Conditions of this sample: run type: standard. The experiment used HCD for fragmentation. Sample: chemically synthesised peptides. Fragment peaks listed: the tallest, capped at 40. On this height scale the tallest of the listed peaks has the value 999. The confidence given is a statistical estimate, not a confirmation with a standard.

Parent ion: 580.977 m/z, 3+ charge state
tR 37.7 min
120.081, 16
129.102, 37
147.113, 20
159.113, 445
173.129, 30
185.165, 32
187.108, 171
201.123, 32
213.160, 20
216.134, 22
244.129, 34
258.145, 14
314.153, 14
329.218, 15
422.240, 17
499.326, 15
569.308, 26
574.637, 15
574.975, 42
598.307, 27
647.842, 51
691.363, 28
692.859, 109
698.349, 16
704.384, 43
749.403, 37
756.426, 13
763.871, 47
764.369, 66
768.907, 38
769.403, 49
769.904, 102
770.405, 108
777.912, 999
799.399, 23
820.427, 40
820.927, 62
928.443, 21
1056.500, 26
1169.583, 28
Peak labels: imm(F) 120.081, y1-H2O 129.102, y1 147.113, a2 159.113, int LS-CO 173.129, b2 187.108, int LS 201.123, a3 216.134, b3 244.129, y2-NH3 258.145, int LSK 329.218, y3 422.240, y4 569.308, precursor-H2O+++ 574.975, y11++ 692.859, y5 698.349, y12++ 749.403, y13-H2O++ 768.907, y13-NH3++ 769.403, y13++ 777.912, y6 799.399, y7 928.443, y8 1056.500, y9 1169.583
Possible identities:
  SVGLSKLQETEFFQK [0.99]
Formula: C79H125N19O25 | Intensity explained: 77% | Cleavages seen: 11 of 14 | Residues the ladder does not order: S1-V2, S5-K6, F13-Q14